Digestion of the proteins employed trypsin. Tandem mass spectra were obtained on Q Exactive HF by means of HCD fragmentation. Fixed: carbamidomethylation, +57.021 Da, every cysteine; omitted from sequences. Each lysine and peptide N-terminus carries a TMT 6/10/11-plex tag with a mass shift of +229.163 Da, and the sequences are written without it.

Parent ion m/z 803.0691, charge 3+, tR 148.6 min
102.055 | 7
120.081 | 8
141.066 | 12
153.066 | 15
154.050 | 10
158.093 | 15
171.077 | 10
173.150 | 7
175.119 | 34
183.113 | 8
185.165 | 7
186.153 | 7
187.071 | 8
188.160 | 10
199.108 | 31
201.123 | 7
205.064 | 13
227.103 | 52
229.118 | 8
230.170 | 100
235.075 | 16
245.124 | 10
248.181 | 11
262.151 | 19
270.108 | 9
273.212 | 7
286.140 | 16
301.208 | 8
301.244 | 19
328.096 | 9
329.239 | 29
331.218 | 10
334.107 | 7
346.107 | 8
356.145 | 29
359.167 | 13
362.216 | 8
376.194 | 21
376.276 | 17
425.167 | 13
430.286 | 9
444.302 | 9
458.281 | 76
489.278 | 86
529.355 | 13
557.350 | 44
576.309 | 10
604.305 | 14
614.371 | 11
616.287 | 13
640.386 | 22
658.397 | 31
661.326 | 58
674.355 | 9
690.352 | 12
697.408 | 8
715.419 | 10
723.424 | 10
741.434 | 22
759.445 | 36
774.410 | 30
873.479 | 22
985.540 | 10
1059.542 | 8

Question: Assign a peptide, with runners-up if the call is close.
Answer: VEVTTPEESM[Oxidation]GEVIGDINSR, near certain, 99%

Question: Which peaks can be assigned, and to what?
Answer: 175.119 = y1 +R, 262.151 = y2 +S, 376.194 = y3 +N, 489.278 = y4 +I, 604.305 = y5 +D, 661.326 = y6 +G, 774.410 = y7 +I, 873.479 = y8 +V, 1059.542 = y10 +GE, 329.239 = b1 +V, 458.281 = b2 +E, 557.350 = b3 +V, 658.397 = b4 +T, 759.445 = b5 +T, 985.540 = b7 +PE, 158.093 = y1-NH3, 245.124 = y2-NH3, 359.167 = y3-NH3, 640.386 = b4-H2O, 741.434 = b5-H2O, 301.244 = a1, 430.286 = a2, 529.355 = a3, 183.113 = internal VT-H2O, 187.071 = internal GE, 199.108 = internal TP, 201.123 = internal VT, 205.064 = internal M[Oxidation]G, 227.103 = internal PE, 229.118 = internal EV, 235.075 = internal SM[Oxidation], 286.140 = internal GEV, 334.107 = internal M[Oxidation]GE, 356.145 = internal PEE, 102.055 = Imm-E, 230.170 = intact tag

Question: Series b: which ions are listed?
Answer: b1, b2, b3, b4, b5 and b7.